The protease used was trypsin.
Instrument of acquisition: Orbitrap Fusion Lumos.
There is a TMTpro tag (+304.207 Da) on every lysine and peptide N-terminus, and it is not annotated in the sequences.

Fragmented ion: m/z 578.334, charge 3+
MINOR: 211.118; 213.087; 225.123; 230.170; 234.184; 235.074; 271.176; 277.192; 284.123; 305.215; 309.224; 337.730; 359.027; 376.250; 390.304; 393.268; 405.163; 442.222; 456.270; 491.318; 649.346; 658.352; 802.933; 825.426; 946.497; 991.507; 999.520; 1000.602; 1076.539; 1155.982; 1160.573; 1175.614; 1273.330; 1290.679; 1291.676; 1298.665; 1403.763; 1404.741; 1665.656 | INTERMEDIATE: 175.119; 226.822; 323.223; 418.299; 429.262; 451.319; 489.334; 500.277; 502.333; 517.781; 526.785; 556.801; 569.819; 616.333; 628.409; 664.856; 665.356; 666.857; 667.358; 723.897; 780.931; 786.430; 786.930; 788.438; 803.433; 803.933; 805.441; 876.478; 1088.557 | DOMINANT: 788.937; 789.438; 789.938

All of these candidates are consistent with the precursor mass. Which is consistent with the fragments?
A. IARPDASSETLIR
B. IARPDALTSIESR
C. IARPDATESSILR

IARPDASSETLIR (A). Matched b and y fragment ions: 13 for A, 10 for B and 11 for C.

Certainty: 99%
Peak identities: y1 = 175.119; y2-NH3 = 271.176; int PDA = 284.123; whole tag = 305.215; b3^2 = 323.223; a1 = 390.304; int SSET = 405.163; b1 = 418.299; b5^2 = 429.262; b6-NH3^2 = 456.270; b2 = 489.334; y4 = 502.333; b9^2 = 616.333; b3-NH3 = 628.409; y12-H2O^2 = 649.346; y12^2 = 658.352; b10^2 = 666.857; b10^2 iso1 = 667.358; y7 = 805.441; y8 = 876.478; y9 = 991.507; y10 = 1088.557; y12-NH3 = 1298.665